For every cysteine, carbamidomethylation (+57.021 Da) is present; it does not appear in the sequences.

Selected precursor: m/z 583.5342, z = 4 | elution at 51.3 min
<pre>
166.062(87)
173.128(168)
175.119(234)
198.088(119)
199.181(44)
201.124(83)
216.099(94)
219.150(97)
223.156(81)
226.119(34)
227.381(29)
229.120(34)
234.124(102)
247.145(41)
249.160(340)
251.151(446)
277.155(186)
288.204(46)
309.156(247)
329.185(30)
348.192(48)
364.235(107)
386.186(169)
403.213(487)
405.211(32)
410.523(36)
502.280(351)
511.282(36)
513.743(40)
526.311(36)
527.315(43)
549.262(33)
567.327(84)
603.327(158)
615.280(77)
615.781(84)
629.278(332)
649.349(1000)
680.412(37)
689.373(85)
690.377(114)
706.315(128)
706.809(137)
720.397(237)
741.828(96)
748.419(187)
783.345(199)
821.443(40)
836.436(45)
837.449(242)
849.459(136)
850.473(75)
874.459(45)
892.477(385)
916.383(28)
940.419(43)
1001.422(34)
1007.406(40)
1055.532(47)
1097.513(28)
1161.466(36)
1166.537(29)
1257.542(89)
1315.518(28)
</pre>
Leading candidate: LHLSEHHGDACPGATVFVPMR
Match confidence: 99%
Other possibilities: none
Elemental formula: C101H155N31O29S2 | Calculated mass: 2330.1048 Da | Precursor error: +1.2 ppm | Bonds covered: 12 of 20 | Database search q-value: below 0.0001 | Protein match: Glyoxalase/bleomycin resistance protein/dioxygenase (Pden_3863, A1B8T5) | Position in protein: 59-79 | Species: Paracoccus denitrificans | Order taken from the database: L1-H2, S4-D9, P12-G13, P19-M20
Ions assigned: {"175.119": "y1", "403.213": "y3", "502.280": "y4", "649.349": "y5", "748.419": "y6", "849.459": "y7", "251.151": "b2", "364.235": "b3", "513.743": "b9++", "1097.513": "b10", "549.262": "b10++", "1257.542": "b11", "629.278": "b11++", "706.315": "b13++", "741.828": "b14++", "386.186": "y3-NH3", "783.345": "b15-H2O++", "223.156": "a2", "173.128": "internal LS-CO", "201.124": "internal LS", "219.150": "internal VF-CO", "226.119": "internal PGA", "247.145": "internal VF", "329.185": "internal GATV", "348.192": "internal TVF"}

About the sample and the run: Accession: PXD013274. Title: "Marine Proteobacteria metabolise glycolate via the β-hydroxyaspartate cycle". The sample analysed here came from Paracoccus denitrificans PD1222. The study asks how marine Proteobacteria assimilate glyoxylate derived from glycolate, and proposes the β-hydroxyaspartate cycle. The proteome of Paracoccus denitrificans grown on glycolate was compared with growth on succinate, with four replicate cultures per carbon source. The sample: strain: PD1222; material: cells; time: mid-exponential phase; extract: SDS lysate, tryptic peptides (SP3). The proteins underwent trypsin digestion. Data acquired on Q Exactive.